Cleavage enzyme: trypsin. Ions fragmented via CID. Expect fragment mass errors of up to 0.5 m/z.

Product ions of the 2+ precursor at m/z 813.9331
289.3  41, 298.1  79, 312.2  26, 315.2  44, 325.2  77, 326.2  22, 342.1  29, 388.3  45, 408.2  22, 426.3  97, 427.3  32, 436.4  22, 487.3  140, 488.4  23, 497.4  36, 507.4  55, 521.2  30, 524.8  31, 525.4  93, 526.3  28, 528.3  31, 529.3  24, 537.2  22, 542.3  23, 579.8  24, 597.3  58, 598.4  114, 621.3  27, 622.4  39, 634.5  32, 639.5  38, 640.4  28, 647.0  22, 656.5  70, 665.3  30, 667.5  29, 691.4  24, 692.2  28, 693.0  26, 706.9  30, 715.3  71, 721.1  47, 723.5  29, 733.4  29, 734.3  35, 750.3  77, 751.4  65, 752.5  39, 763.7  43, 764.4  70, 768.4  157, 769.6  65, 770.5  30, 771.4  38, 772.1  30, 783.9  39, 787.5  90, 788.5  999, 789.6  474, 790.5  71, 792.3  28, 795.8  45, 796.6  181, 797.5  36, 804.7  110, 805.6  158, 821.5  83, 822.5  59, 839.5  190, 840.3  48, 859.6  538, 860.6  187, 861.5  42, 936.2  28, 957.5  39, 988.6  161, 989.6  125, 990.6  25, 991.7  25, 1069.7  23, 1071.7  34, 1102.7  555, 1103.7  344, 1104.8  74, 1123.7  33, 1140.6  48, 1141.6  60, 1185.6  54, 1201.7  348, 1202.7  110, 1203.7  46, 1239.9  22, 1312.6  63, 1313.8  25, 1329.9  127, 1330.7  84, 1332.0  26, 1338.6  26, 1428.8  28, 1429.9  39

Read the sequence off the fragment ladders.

The uncharged mass of the precursor at m/z 813.9331 (2+) is 1625.852 Da.

Series: y; read from: C-terminus; start: water plus a proton (19.018):
y2 289.3: +270.3 = tentatively N + R, order unknown
y3 388.3: +99.0 = V
y4 487.3: +99.0 = V
y5 634.5: +147.2 = F
y6 691.4: +56.9 = G
y7 788.5: +97.1 = P
y8 859.6: +71.1 = A
y9 988.6: +129.0 = E
y10 1102.7: +114.1 = N
y11 1201.7: +99.0 = V
y12 1329.9: +128.2 = K/Q
y13 1428.8: +98.9 = V
Last y ion to whole peptide (MH+): 198.1 = tentatively P + T, or V + V, order unknown

In the b series, reading runs from the N-terminus and begins at a proton (1.007):
b(n) 426.3: +425.3 = residues left unassigned
b(n) 525.4: +99.1 = V
b(n) 639.5: +114.1 = N
b(n) 768.4: +128.9 = E
b(n) 839.5: +71.1 = A
b(n) 1140.6: +301.1 = tentatively D + W, order unknown

Partial sequence: <gap 198.1>V(K/Q)VNEAPGFVV<gap 270.3>.

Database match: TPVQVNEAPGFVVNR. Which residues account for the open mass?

198.1 Da is TP, whose residues add up to 198.100.
270.3 Da is NR, whose residues add up to 270.144.
Total: 1625.853 Da calculated, 1625.852 Da from the precursor.

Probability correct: 99%
Peak annotations: [(289.3, "y2"), (388.3, "y3"), (408.2, "b4-H2O"), (426.3, "b4"), (427.3, "b4 M+1"), (487.3, "y4"), (488.4, "y4 M+1"), (497.4, "a5"), (507.4, "b5-H2O"), (525.4, "b5"), (526.3, "b5 M+1"), (621.3, "b6-H2O"), (622.4, "b6-NH3"), (634.5, "y5"), (639.5, "b6"), (691.4, "y6"), (768.4, "b7"), (769.6, "b7 M+1"), (788.5, "y7"), (789.6, "y7 M+1"), (804.7, "precursor-H2O++"), (821.5, "b8-H2O"), (839.5, "b8"), (840.3, "b8 M+1"), (859.6, "y8"), (860.6, "y8 M+1"), (988.6, "y9"), (989.6, "y9 M+1"), (1102.7, "y10"), (1103.7, "y10 M+1"), (1123.7, "b11-NH3"), (1140.6, "b11"), (1201.7, "y11"), (1202.7, "y11 M+1"), (1329.9, "y12"), (1330.7, "y12 M+1"), (1428.8, "y13")]